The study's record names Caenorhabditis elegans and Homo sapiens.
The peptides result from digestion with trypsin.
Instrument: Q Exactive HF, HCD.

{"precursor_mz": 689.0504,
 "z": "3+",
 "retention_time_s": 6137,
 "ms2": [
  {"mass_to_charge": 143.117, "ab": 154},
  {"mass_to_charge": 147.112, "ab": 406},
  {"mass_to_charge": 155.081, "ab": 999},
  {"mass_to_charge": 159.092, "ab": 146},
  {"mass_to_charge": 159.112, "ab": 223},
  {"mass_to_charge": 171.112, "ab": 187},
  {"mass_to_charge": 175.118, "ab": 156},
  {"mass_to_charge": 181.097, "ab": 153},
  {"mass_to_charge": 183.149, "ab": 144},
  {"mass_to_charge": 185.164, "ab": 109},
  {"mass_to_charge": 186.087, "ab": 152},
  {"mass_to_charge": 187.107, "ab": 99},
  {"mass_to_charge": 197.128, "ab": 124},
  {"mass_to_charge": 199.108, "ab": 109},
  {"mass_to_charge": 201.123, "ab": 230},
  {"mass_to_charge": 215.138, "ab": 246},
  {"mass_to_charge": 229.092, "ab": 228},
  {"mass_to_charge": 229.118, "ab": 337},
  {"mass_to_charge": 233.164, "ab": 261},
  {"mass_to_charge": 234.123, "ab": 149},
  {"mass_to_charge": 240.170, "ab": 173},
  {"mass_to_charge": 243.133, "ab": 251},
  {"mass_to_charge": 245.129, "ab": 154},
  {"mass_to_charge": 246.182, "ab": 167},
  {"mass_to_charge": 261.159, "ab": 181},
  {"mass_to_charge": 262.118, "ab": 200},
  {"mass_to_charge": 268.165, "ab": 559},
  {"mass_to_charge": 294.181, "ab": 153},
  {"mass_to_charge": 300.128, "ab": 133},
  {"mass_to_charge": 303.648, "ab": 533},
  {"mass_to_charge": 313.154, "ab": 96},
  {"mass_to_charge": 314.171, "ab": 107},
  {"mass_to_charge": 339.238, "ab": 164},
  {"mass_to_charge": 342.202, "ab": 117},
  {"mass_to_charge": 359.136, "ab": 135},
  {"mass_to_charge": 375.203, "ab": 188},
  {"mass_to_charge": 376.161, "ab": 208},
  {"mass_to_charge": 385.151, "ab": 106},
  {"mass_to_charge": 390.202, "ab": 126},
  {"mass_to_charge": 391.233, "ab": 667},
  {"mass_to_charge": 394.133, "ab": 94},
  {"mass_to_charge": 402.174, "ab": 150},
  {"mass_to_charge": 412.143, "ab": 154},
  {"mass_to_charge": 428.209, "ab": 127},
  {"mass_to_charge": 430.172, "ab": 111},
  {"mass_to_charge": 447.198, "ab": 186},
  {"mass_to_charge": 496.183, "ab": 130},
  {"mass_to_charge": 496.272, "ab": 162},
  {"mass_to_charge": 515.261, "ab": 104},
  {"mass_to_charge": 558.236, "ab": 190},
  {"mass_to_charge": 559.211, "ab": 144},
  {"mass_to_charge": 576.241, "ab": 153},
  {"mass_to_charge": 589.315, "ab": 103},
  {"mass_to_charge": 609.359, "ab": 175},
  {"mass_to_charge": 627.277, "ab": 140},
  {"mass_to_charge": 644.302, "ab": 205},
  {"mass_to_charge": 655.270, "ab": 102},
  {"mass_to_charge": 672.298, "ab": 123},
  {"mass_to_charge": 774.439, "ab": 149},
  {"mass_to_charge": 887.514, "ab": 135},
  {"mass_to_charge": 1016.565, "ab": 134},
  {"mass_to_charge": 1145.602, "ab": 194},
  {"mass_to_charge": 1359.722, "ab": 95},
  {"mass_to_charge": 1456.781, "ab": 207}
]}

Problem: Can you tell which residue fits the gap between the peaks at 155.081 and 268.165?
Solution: The gap amounts to 113.084; the matching residue is leucine or isoleucine (L/I) at residue mass 113.084.

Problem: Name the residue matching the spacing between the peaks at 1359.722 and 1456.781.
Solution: The step is 97.059; proline (P) has residue mass 97.053 and matches it.

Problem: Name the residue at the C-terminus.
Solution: K, lysine.

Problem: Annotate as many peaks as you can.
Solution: 147.112 [y1]; 155.081 [b2]; 240.170 [a3]; 246.182 [y2]; 268.165 [b3]; 342.202 [int. IVE]; 496.272 [b5]; 589.315 [y5]; 609.359 [b6]; 774.439 [y6]; 887.514 [y7]; 1016.565 [y8]; 1145.602 [y9]; 1359.722 [y11]; 1456.781 [y12]

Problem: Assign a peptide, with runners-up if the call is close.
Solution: PGIVELPTLEELK(+57.02)VDEVK (probable, 90%)